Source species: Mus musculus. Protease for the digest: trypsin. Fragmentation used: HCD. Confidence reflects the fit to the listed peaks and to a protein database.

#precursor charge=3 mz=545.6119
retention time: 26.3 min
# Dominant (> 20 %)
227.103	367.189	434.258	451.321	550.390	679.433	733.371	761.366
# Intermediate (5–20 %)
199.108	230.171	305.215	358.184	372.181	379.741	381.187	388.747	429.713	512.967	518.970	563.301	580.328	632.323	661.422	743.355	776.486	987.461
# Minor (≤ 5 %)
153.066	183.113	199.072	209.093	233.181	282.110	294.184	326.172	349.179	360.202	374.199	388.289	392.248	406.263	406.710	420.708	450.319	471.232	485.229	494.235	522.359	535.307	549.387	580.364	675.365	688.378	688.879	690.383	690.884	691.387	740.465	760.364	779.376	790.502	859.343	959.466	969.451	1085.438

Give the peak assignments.
451.321  y1 +K[TMTpro]
550.390  y2 +V
679.433  y3 +E
776.486  y4 +P
388.747  y4^2
358.184  y6^3 +S[Phospho]E
434.258  b1 +[TMTpro]-E
563.301  b2 +E
859.343  b4 +S[Phospho]E
1085.438  b6 +PE
661.422  y3-H2O
379.741  y4-H2O^2
632.323  b3-H3PO4
761.366  b4-H3PO4
987.461  b6-H3PO4
406.263  a1
535.307  a2
199.108  int(EP-CO)
209.093  int(EP-H2O)
227.103  int(EP)
326.172  int(PEV)
305.215  intact tag

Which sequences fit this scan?
[TMTpro]-EES[Phospho]EPEVK[TMTpro] (confidence 0.99)